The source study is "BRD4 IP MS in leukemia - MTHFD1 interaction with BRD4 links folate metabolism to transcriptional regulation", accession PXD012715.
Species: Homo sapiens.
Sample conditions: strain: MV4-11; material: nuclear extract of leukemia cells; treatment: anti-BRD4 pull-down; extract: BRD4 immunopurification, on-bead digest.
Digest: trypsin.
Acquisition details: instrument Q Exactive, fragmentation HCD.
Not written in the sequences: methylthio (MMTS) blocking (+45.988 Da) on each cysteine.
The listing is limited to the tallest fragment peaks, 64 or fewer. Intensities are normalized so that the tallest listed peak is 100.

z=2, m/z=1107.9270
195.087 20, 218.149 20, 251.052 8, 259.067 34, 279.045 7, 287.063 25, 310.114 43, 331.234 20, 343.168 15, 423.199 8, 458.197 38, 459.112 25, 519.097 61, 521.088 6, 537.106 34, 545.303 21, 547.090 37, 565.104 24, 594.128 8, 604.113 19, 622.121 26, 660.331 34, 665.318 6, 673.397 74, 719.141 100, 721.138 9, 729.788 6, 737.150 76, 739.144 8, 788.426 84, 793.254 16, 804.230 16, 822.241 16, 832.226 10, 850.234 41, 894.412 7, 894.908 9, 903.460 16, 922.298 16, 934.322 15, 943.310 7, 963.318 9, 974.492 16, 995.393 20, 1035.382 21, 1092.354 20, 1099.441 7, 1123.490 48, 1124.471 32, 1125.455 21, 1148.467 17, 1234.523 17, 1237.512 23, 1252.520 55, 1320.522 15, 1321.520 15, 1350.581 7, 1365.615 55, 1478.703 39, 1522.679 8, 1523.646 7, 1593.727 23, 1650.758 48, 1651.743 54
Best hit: ECCHGDLLECADDRADLAK [secure]
Mass error: +2.4 ppm
Matched intensity: 71%
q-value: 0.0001
What each peak is: internal HG (195.09) | y2+ (218.15) | a2+ (251.05) | internal CH-CO (259.07) | b2+ (279.05) | internal CH (287.06) | internal HGD (310.11) | y3+ (331.23) | internal HGDL (423.20) | internal ADDR (458.20) | internal CHGD (459.11) | a4+ (537.11) | b4-H2O+ (547.09) | b4+ (565.10) | a5+ (594.13) | b5-H2O+ (604.11) | b5+ (622.12) | y6+ (673.40) | b6-H2O+ (719.14) | b6+ (737.15) | y7+ (788.43) | a7+ (822.24) | b7-H2O+ (832.23) | b7+ (850.23) | y16++ (894.41) | y16++ 13C (894.91) | y8+ (903.46) | b8+ (963.32) | y9+ (974.49) | b9+ (1092.35) | y10+ (1123.49) | y11-H2O+ (1234.52) | y11+ (1252.52) | y12+ (1365.62) | y13+ (1478.70) | y14+ (1593.73) | y15+ (1650.76)